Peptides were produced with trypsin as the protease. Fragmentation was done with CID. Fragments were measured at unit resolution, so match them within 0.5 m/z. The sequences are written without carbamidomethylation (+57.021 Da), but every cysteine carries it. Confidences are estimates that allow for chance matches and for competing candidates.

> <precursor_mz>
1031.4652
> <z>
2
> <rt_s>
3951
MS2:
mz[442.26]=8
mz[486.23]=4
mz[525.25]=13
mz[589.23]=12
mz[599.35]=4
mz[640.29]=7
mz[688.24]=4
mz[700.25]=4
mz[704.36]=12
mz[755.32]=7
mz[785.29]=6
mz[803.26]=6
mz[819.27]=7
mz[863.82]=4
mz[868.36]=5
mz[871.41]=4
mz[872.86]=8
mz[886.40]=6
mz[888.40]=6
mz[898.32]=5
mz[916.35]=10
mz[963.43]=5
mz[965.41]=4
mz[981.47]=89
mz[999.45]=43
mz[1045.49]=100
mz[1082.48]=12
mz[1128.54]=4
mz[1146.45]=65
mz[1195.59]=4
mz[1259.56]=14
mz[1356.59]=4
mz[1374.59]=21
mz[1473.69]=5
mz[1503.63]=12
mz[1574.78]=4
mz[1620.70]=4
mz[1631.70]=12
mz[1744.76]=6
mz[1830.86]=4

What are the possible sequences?
WMLGAEDLTPEDDM[+15.9949]PIGR
Reliability: 99%

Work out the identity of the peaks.
y4: 442.26
y5: 589.23
y6: 704.36
y7: 819.27
y9: 1045.49
y10: 1146.45
y11: 1259.56
y12: 1374.59
y13: 1503.63
y14: 1574.78
y15: 1631.70
y16: 1744.76
y16++: 872.86
b6: 688.24
b7: 803.26
b8: 916.35
b13: 1473.69
b14: 1620.70
b16: 1830.86
y10-H2O: 1128.54
y12-H2O: 1356.59
b7-H2O: 785.29
b8-H2O: 898.32
b9-H2O: 999.45
a8: 888.40